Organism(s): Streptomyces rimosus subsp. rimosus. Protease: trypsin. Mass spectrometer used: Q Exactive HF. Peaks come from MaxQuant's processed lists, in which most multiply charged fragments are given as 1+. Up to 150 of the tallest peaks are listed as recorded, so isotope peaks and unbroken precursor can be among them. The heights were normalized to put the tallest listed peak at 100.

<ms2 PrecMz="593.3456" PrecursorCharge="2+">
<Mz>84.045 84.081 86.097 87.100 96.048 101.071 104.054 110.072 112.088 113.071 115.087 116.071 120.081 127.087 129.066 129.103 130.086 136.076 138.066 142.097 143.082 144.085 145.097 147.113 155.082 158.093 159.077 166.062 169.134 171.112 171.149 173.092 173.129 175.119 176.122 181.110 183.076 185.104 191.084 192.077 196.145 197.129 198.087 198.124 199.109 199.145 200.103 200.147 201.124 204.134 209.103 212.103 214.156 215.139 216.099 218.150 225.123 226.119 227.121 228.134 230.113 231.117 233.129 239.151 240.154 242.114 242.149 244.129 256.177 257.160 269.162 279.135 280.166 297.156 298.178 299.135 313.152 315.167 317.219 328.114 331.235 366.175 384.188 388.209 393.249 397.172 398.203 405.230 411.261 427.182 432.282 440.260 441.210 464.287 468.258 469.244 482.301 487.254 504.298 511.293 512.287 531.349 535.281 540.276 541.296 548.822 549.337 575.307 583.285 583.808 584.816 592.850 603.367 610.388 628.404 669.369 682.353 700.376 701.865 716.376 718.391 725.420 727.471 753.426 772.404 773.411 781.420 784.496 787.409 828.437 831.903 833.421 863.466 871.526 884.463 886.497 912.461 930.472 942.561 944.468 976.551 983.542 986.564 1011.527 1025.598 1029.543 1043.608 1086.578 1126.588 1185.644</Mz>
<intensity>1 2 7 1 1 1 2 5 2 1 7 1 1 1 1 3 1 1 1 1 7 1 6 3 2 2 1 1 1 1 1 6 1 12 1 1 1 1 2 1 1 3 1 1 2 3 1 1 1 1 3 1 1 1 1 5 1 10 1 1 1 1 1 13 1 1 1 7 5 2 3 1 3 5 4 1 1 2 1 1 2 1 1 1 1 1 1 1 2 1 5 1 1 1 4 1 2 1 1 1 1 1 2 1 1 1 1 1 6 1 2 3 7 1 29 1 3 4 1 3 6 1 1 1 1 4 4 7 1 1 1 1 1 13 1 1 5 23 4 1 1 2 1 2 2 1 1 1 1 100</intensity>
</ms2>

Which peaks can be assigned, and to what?
147.113: y1, 218.150: y2, 331.235: y3, 432.282: y4, 531.349: y5, 628.404: y6, 727.471: y7, 784.496: y8, 871.526: y9, 942.561: y10, 1043.608: y11, 143.082: b2, 244.129: b3, 315.167: b4, 129.103: y1-18, 130.086: y1-17, 201.124: y2-17, 610.388: y6-18, 1025.598: y11-18, 548.822: y12-18^2, 226.119: b3-18, 297.156: b4-18, 384.188: b5-18, 441.210: b6-18, 540.276: b7-18, 115.087: a2, 198.087: int(ASG-18), 216.099: int(ASG), 280.166: int(PVT-18), 298.178: int(PVT), 411.261: int(PVTI), 482.301: int(PVTIA), 84.081: imm K-17, 86.097: imm L/I, 87.100: imm L/I M+1, 144.085: b2 M+1, 227.121: b3-18 M+1

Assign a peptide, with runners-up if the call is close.
AATASGVPVTIAK, near certain

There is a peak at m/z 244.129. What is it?
m/z 244.129 is due to b3, that is, the first 3 residues (AAT), charge 1+.

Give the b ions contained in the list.
b2, b3 and b4.